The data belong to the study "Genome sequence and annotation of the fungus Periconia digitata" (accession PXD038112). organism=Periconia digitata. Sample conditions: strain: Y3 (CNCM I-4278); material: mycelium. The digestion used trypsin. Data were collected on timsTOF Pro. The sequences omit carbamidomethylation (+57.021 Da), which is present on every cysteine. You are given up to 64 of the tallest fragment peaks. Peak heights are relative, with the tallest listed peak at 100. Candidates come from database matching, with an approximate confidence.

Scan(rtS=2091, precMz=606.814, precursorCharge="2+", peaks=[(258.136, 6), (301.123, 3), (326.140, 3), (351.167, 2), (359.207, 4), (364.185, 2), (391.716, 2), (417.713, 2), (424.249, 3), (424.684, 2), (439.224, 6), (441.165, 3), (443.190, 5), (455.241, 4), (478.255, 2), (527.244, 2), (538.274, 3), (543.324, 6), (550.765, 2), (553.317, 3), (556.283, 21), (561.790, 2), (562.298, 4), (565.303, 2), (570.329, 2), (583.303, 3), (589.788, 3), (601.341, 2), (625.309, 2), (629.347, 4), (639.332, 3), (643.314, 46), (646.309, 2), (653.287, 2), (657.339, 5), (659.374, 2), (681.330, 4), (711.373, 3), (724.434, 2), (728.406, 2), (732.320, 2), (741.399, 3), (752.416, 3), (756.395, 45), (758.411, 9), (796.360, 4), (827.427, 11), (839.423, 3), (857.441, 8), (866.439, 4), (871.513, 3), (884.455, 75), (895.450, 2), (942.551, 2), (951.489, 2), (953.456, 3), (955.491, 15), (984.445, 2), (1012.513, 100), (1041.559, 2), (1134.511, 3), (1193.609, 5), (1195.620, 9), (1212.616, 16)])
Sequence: SLGAGALSLWTH
Confidence in the match: 95%
Other contenders: none
Modified residues: none | Chemical formula: C55H85N15O16 | Bond coverage: 7 of 11 | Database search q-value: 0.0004 | Observed mass: 1211.613 Da | Order taken from the database: S1-L2, L9-H12
Labelled peaks: y(10) = 1012.513, y(8) = 884.455, y(5) = 643.314, y(6) = 756.395, y(4) = 556.283, y(9) = 955.491, y(7) = 827.427, b(6)-H2O = 439.224, y(8)-H2O = 866.439, y(4)-H2O = 538.274, y(5)-H2O = 625.309